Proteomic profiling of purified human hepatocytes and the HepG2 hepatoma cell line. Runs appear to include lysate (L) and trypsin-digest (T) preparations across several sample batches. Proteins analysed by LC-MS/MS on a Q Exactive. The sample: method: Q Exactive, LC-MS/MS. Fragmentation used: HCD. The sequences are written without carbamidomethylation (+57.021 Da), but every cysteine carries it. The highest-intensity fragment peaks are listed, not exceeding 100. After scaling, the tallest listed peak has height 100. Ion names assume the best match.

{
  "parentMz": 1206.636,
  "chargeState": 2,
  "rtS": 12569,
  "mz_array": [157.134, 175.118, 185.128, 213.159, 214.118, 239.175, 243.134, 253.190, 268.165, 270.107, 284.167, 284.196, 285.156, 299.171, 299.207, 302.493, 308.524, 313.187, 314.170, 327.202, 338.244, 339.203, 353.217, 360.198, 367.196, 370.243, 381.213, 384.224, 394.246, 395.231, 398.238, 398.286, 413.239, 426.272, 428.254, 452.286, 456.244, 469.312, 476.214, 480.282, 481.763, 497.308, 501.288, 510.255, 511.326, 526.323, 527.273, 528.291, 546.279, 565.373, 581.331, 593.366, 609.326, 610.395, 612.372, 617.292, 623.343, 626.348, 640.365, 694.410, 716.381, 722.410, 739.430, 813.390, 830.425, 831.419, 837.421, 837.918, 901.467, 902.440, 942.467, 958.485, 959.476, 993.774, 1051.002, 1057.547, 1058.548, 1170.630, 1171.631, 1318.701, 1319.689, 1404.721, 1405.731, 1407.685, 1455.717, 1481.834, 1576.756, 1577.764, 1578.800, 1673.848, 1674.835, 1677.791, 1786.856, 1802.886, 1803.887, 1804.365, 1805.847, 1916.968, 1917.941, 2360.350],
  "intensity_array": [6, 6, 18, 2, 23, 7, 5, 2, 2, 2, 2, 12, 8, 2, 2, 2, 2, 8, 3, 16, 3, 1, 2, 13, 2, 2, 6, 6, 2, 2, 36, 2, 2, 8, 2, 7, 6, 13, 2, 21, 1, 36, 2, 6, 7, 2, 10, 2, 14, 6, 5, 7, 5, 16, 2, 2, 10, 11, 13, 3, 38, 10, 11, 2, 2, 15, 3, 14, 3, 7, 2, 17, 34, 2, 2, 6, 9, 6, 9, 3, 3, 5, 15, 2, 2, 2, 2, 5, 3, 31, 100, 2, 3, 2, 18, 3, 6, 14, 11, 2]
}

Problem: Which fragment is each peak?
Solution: y1 +R (175.118), y3 +GQ (360.198), y4 +W (546.279), y6 +GI (716.381), y7 +N (830.425), y8 +A (901.467), y9 +G (958.485), y10 +V (1057.547), y11 +L (1170.630), y13 +SF (1404.721), y16 +PGD (1673.848), y16(2+) (837.421), y17 +E (1802.886), b2 +AL (185.128), b3 +V (284.196), b4 +N (398.238), b5 +V (497.308), b6 +L (610.395), b7 +E (739.430), y7-NH3 (813.390), b4-NH3 (381.213), b5-NH3 (480.282), b6-NH3 (593.366), b7-NH3 (722.410), a2 (157.134), a4 (370.243), a5 (469.312), internal PGD (270.107), internal NGI (285.156), internal VNV (313.187), internal LVN (327.202), internal LVNV (426.272), internal NVLE (456.244), internal PGDSFL (617.292)

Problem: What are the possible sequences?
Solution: ALVNVLEPGDSFLVGANGIWGQR
Estimated confidence: confident, 99%

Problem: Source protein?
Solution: Alanine--glyoxylate aminotransferase (AGXT, P21549), residues 89 to 111.

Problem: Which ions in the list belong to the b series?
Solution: b2, b3, b4, b5, b6 and b7.

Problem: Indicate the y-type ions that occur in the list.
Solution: y1, y3, y4, y6, y7, y8, y9, y10, y11, y13, y16 and y17.